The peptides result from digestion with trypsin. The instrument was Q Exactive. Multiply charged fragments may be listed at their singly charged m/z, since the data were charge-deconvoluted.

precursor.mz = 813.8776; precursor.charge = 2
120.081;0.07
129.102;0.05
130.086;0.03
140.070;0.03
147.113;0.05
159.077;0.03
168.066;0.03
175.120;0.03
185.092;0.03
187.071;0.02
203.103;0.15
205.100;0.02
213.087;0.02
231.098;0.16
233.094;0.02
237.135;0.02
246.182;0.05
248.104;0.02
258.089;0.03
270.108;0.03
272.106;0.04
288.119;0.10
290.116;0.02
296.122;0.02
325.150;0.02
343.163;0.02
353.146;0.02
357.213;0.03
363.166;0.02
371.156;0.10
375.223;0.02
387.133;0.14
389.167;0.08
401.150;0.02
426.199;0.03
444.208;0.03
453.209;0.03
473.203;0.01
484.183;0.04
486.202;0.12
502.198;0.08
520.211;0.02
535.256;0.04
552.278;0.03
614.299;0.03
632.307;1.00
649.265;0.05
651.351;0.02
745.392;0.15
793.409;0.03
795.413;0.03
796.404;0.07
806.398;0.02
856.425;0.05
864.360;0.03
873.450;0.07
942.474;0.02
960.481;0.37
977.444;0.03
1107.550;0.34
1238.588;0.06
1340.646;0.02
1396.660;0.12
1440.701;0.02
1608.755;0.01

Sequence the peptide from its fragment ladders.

The neutral mass is 1625.741 Da for the 2+ precursor at m/z 813.8776.

Reading the y ions from the C-terminus, with water plus a proton (19.018) as the start:
y1 147.113: +128.095 = K
y2 246.182: +99.069 = V
y3 375.223: +129.041 = E
y4 535.256: +160.033 = C(+57.02)
y5 632.307: +97.051 = P
y6 745.392: +113.085 = L/I
y7 873.450: +128.058 = Q
y8 960.481: +87.031 = S
y9 1107.550: +147.069 = F
y10 1238.588: +131.038 = M
y12 1396.660: +158.072 = a gap that may be A + S, or G + T (this step gives no order)
Spacing between the final y ion and MH+: 230.09 = a gap that may be E + T (this step gives no order)

b-ion ladder, read starting at the N-terminus, from a single proton (1.007):
b2 231.098: +230.091 = a gap that may be E + T, or M + V (this step gives no order)
b3 288.119: +57.021 = G
b4 389.167: +101.048 = T
b5 520.211: +131.044 = M

That gives [230.091]GTMFSQLPC(+57.02)EVK; these steps do not settle the rest. I and L are not distinguished.

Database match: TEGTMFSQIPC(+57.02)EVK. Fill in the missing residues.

230.091: TE, 230.090 by calculation
Calculated mass 1625.743 Da; observed 1625.741 Da.

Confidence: 0.99
Explained peaks:
120.081 → immonium F
129.102 → y1-H2O
130.086 → y1-NH3
147.113 → y1
159.077 → internal GT
187.071 → internal EG
203.103 → a2
205.100 → internal TM-CO
213.087 → b2-H2O
231.098 → b2
233.094 → internal TM
246.182 → y2
258.089 → internal PC(+57.02)
270.108 → b3-H2O
272.106 → internal GTM-H2O
288.119 → b3
290.116 → internal GTM
357.213 → y3-H2O
363.166 → internal FSQ
371.156 → b4-H2O
375.223 → y3
387.133 → internal PC(+57.02)E
389.167 → b4
486.202 → internal PC(+57.02)EV
502.198 → b5-H2O
520.211 → b5
535.256 → y4
614.299 → y5-H2O
632.307 → y5
649.265 → b6-H2O
745.392 → y6
856.425 → y7-NH3
864.360 → b8-H2O
873.450 → y7
942.474 → y8-H2O
960.481 → y8
977.444 → b9-H2O
1107.550 → y9
1238.588 → y10
1396.660 → y12